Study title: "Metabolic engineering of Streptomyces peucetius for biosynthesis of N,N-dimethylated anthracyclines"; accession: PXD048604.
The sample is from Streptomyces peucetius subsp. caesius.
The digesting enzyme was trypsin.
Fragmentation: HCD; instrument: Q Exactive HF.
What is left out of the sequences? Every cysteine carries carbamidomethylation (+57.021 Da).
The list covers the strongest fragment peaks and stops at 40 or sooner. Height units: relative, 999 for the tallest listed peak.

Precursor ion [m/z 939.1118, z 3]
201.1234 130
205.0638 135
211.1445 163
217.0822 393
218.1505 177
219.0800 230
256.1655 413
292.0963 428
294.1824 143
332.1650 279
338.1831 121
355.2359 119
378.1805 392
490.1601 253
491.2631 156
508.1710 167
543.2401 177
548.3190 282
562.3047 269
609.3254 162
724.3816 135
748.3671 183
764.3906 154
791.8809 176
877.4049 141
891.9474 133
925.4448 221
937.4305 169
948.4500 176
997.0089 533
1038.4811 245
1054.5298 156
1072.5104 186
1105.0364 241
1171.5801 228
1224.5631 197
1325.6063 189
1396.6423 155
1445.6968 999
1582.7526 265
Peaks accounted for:
201.12,y2-NH3
205.06,int GM(ox)
211.14,int PI
217.08,b2
218.15,y2
292.10,int SGM(ox)
338.18,int TVH
378.18,y3
490.16,b5-H2O
491.26,y4
508.17,b5
543.24,b6-CH4SO
548.32,int PITVH
562.30,y5
748.37,y7
791.88,y15++
877.40,y8
891.95,y17++
925.44,b18-H2O++
948.45,y9
997.01,y19++
1054.53,y20++
1105.04,y21++
1445.70,y14
1582.75,y15
Match: SESGM(ox)VTDPITVHPDATLAEADALCAK
Confidence: 50%
Also possible: SESGM(ox)VTDPITVHPDATLAEADAICAK (prob. 50%)
Neutral mass: 2814.314 Da